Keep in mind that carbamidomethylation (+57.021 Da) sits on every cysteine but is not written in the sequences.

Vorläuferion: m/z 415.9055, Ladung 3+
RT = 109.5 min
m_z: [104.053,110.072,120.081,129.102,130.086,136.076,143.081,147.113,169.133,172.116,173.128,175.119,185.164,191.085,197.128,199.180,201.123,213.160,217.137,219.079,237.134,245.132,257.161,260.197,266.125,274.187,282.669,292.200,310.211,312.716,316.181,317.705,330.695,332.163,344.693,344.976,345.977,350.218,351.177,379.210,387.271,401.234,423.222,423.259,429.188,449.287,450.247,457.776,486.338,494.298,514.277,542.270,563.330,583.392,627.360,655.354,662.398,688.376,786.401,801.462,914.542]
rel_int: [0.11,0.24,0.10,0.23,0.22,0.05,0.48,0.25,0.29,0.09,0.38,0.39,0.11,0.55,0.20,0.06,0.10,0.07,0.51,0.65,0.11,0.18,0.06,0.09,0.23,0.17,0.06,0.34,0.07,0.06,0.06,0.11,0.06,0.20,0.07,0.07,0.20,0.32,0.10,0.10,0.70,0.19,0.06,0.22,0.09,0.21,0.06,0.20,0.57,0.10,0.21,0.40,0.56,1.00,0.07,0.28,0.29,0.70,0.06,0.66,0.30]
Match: LSMILGHAYLK, low, 50%; else ISMILGHAYLK, low, 50%
Peak labels (best match):
  104.05 immonium M
  110.07 immonium H
  129.10 y1-H2O
  130.09 y1-NH3
  136.08 immonium Y
  147.11 y1
  173.13 a2
  201.12 b2
  260.20 y2
  266.13 GHA internal
  316.18 y5^2+
  332.16 b3
  344.69 y6^2+
  379.21 LGHA internal
  401.23 y7^2+
  423.26 y3
  429.19 GHAY internal
  457.78 y8^2+
  494.30 y4
  688.38 y6
  801.46 y7
  914.54 y8

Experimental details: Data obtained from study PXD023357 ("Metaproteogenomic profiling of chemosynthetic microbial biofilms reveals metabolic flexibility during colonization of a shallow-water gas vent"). Recorded for this sample: organism: microbial mat metagenome (Epsilon- and Gammaproteobacteria); material: filamentous microbial biofilm; setting: shallow-water marine gas vent, about 3 m depth; extract: total protein, Laemmli buffer and urea, in-gel trypsin digest; method: label-free nanoLC-MS/MS, C18, Q Exactive HF, data-dependent acquisition. Proteins were subjected to digestion with trypsin.